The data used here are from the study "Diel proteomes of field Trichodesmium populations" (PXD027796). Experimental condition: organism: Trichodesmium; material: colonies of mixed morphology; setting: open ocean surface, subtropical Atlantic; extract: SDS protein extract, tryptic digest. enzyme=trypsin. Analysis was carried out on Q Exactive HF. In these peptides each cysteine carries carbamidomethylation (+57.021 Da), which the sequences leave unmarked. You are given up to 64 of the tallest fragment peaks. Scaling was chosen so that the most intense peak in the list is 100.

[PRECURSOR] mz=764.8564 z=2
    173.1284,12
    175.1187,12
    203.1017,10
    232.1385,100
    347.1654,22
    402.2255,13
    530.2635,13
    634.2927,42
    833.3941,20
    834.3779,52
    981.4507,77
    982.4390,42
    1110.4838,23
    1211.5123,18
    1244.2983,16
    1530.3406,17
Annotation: 175.1187 is y1 +R, 232.1385 is y2 +G, 347.1654 is y3 +N[+0.9840], 634.2927 is y5 +TW, 834.3779 is y7 +AE, 981.4507 is y8 +F, 1110.4838 is y9 +E, 1211.5123 is y10 +T, 530.2635 is b5-H2O
What it could be:
1. LGFTEFAETWN[+0.9840]GR, confident, 99%
Intensity explained: 73% | Measured neutral mass: 1527.698 Da | Residues the ladder does not order: L1-F3, A7-E8, T9-W10